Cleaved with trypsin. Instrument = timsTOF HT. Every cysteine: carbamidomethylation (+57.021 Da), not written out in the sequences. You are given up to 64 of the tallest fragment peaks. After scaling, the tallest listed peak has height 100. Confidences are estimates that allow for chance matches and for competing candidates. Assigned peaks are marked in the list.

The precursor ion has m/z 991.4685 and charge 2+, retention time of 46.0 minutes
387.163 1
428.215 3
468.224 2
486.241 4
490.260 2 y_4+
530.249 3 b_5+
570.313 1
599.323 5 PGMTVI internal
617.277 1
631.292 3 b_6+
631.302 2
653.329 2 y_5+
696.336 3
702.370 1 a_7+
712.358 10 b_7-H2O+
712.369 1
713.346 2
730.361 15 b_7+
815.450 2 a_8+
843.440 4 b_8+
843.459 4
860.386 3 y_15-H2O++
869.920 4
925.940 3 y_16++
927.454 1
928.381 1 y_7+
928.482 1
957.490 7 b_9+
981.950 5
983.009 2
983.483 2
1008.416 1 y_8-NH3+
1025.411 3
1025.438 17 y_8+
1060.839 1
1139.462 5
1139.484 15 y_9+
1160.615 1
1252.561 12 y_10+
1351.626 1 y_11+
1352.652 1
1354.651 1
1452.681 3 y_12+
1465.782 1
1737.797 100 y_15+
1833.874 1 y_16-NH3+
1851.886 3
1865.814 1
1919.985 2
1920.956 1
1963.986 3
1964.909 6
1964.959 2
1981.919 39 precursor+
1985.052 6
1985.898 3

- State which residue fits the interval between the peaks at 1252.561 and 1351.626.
  A difference of 99.065 is observed; it matches valine (V), residue mass 99.068.

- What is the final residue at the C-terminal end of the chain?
  Lysine [K].

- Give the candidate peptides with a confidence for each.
  MLPGMTVINPCDYNQTK - secure, 99%

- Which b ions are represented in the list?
  b5, b6, b7, b8 and b9.

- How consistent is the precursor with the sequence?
  The error is +5.9 ppm, given a calculated m/z of 991.4626.

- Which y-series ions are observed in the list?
  y4, y5, y7, y8, y9, y10, y11, y12, y15 and y16.

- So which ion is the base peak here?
  The signal at m/z 1737.797 is annotated y_15+: the last 15 residues (PGMTVINPCDYNQTK), charge 1+.